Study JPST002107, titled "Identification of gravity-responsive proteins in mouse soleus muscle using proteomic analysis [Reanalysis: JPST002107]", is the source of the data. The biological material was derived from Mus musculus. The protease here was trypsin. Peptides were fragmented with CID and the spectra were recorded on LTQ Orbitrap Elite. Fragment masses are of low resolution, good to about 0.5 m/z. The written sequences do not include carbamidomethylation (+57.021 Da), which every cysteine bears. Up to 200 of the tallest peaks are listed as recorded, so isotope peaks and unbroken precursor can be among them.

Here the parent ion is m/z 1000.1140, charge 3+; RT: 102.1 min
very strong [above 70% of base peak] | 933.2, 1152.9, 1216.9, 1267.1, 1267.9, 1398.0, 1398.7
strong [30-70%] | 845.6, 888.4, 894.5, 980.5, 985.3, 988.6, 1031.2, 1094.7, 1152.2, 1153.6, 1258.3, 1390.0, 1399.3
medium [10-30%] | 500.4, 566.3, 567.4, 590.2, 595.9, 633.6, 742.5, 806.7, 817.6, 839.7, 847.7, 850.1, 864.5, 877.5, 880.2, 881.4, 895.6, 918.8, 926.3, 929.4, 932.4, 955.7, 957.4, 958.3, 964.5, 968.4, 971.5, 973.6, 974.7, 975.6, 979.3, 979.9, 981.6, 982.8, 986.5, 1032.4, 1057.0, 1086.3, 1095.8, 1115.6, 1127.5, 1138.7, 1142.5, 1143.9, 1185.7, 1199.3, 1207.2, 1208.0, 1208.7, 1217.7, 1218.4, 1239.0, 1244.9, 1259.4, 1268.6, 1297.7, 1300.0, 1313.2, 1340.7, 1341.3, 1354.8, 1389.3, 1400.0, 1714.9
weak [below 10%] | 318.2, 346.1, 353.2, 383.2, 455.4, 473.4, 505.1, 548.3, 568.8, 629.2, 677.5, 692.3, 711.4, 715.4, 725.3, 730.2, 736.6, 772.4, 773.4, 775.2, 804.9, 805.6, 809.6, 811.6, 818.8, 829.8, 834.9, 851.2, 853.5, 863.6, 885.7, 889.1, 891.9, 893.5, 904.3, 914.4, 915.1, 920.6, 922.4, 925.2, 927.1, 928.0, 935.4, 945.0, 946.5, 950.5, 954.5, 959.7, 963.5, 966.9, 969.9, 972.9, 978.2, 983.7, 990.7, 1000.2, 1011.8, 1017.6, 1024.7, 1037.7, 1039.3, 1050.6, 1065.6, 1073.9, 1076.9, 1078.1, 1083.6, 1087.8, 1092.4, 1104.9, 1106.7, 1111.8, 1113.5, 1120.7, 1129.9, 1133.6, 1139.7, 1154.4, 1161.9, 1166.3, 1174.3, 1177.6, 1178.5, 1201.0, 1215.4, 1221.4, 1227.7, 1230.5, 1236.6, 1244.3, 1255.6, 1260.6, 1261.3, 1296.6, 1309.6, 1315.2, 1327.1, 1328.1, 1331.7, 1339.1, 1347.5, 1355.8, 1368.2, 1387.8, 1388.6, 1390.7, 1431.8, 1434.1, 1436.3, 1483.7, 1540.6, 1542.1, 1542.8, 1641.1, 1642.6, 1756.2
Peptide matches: {"(carb)-CDFTEDQTAEFKEAFQLFDRTGDGK": "low"}
Fragment assignments:
1216.9	y21(2+)
1398.0	b23(2+) or y24(2+)
1267.1	y22(2+)
1152.2	y20(2+)
894.5	y23(3+) or b22(3+)
1094.7	y19(2+)
845.6	y22(3+)
979.9	y17(2+)
1354.8	y12
1340.7	y23(2+) or b22(2+)
806.7	y14(2+)
1389.3	b23-18(2+) or y24-18(2+)
567.4	b4
742.5	y13(2+)
880.2	y15(2+)
1483.7	y13
1355.8	y12 iso1